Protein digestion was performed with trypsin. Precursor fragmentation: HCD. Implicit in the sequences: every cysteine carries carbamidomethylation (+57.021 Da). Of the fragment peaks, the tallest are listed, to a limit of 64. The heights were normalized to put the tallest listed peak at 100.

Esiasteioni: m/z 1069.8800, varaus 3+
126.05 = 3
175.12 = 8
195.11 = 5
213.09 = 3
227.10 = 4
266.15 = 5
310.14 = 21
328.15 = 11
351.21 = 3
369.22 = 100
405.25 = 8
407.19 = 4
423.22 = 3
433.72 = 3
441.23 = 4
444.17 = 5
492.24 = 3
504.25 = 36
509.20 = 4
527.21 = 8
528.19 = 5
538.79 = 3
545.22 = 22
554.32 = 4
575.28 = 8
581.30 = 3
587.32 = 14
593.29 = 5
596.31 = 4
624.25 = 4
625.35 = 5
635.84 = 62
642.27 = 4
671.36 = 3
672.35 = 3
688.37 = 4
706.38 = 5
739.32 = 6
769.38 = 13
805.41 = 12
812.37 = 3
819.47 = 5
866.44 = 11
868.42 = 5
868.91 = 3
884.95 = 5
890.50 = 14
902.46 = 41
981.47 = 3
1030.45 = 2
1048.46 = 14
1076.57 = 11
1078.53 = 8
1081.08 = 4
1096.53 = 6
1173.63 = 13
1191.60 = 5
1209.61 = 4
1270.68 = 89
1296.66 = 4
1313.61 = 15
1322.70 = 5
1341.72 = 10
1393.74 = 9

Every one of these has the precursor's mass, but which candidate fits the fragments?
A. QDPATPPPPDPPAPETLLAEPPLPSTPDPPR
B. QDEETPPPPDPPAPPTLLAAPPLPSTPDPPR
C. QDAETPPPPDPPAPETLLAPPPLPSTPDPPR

(C)
b and y ions matched to peaks: 10 for A, 10 for B and 20 for C.

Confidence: confident
Fragment annotation: y3 (369.22); y12 (1270.68); y12++ (635.84); internal PPPPD (504.25); b5 (545.22); internal PPD (310.14); b13 (1313.61); y11++ (587.32); b10 (1048.46); y7 (769.38); y11 (1173.63); y10 (1076.57); internal ETP (328.15); y8 (866.44); y13 (1341.72); b5-H2O (527.21); internal PPPL (405.25); y1 (175.12); internal PPDPPA (575.28); b7 (739.32); internal PP (195.11); b4 (444.17); internal PPAPET (593.29); b5-NH3 (528.19); internal PPA (266.15); internal PETLLA (625.35); internal PPPD (407.19); internal PETL (441.23); internal PE (227.10); b6 (642.27); internal PETLL (554.32); internal PPAPE (492.24); y3-H2O (351.21); y10++ (538.79); y5 (581.30); internal PD (213.09); y8++ (433.72); y13++ (671.36); b10-H2O (1030.45)